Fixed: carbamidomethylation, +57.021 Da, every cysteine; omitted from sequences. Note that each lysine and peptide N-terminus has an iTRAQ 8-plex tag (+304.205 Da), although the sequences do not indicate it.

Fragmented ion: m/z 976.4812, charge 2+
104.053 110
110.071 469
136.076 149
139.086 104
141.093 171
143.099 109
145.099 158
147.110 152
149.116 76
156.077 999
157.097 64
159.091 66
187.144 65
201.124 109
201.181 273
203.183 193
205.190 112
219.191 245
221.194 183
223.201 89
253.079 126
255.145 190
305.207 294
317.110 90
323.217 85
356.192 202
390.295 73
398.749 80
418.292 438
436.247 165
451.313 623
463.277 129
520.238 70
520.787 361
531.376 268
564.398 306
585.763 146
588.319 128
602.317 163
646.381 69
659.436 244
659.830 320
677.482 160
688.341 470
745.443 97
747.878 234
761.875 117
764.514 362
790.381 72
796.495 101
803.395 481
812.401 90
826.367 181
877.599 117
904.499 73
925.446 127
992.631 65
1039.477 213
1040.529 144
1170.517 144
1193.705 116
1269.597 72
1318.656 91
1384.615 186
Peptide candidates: {"MCTEVNMVDLVTVH": "firm, 99%"}
Theoretical neutral mass: 1950.9520 Da
Precursor mass error: -2.1 ppm
From protein: Angiotensin-converting enzyme (C7M84_002895, A0A3R7PPB7)
Observed mass: 1950.948 Da
Order not shown by the fragments: C2-E4, L10-V11
Assigned peaks: 104.053 = immonium M, 110.071 = immonium H, 156.077 = y1, 255.145 = y2, 356.192 = y3, 436.247 = b1, 826.367 = b4, 925.446 = b5, 1039.477 = b6, 1170.517 = b7, 1269.597 = b8, 1384.615 = b9

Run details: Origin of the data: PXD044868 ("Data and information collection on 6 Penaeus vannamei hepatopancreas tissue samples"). Sample from Penaeus vannamei. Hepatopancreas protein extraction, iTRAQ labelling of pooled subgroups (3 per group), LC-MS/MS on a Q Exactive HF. Recorded for this sample: material: hepatopancreas; treatment: white spot syndrome virus infection; time: 12 h post infection. Digested with trypsin. Data were collected on Q Exactive HF.